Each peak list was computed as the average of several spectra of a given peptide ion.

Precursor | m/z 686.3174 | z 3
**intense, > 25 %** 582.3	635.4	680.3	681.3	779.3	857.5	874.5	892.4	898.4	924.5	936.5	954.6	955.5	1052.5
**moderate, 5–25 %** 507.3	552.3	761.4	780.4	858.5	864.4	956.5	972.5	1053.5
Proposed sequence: VGSTGFDDLIPGFAGSS[+79.9663]PPR
P(correct): 70%
Runners-up: VGSTGFDDLIPGFAGS[+79.9663]SPPR (20%)
Too few site-determining ions to place the modification firmly.
Interpreted peaks under the best match:
| m/z | ion |
|---|---|
| 582.3 | y6-98 |
| 680.3 | y6 |
| 681.3 | y6 isotope |
| 761.4 | b8-18 or b16^2 |
| 779.3 | b8 |
| 780.4 | b8 isotope |
| 874.5 | b9-18 |
| 892.4 | b9 |
| 898.4 | y8 |
| 954.6 | y10-98 |
| 955.5 | y9 |
| 956.5 | y9 isotope |
| 1052.5 | y10 |
| 1053.5 | y10 isotope |

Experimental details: The specimen is from Zea mays. The fragmentation method was HCD. The fragment scans are low resolution (about ±0.5 m/z).